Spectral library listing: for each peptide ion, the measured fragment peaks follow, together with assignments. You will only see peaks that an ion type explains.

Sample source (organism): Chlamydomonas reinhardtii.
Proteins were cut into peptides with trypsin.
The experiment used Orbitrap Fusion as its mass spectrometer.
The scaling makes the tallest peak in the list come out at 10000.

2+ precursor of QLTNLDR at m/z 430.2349
175.12	6597 [y1]
214.15	2406 [a2]
216.10	1600 [internal TN]
224.14	2205 [b2-H2O]
290.15	2367 [y2]
326.17	1184 [b3-NH3]
403.23	4670 [y3]
421.23	6162 [p-H2O^2]
500.25	2915 [y4-NH3]
517.27	6572 [y4]
601.29	992 [y5-NH3]
618.32	10000 [y5]
731.41	1204 [y6]
Assignment confidence: 99%